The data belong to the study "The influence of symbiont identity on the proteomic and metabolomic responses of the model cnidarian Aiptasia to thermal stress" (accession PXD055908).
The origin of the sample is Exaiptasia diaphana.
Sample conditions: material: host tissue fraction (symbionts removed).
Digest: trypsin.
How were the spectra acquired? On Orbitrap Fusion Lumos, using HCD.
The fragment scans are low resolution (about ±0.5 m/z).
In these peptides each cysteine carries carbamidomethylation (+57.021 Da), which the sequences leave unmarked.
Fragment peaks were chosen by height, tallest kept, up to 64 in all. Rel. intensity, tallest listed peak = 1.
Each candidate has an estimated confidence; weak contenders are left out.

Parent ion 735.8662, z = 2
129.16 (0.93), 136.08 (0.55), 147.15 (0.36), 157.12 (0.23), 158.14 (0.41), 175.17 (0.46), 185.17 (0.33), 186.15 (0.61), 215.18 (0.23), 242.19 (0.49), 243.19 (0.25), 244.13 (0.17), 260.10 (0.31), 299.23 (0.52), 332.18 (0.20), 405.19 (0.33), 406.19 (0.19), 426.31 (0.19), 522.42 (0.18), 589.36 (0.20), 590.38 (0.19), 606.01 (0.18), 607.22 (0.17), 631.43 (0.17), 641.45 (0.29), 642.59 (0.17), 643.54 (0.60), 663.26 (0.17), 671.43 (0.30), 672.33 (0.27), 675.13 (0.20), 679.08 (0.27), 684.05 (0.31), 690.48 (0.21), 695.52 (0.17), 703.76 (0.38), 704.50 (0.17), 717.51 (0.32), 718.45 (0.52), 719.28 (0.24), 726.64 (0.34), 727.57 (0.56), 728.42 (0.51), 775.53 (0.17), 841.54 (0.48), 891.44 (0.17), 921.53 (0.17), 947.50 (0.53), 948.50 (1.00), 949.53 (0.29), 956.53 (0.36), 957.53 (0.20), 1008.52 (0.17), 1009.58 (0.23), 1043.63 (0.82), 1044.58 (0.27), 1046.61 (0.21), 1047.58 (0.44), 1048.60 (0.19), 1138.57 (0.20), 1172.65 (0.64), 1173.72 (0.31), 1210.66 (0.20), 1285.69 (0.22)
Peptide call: NALESDLSSKNHR
Confidence in the match: 99%
Formula: C59H99N21O23; Calculated monoisotopic mass: 1469.7223 Da; Precursor error: -3.0 ppm; Intensity explained: 37%; Bond coverage: 10 of 12; Protein: Uncharacterized protein (A0A913WWE5); Position in protein: 1074-1086; Species: Exaiptasia diaphana
Fragment annotation:
157.12: y1-H2O
158.14: a2
175.17: y1
186.15: b2
299.23: b3
426.31: y3
522.42: y9^2
641.45: y5
643.54: y11^2
679.08: y12^2
726.64: parent-H2O^2
728.42: y6
841.54: y7
956.53: y8
957.53: y8 13C
1043.63: y9
1044.58: y9 13C
1172.65: y10
1173.72: y10 13C
1285.69: y11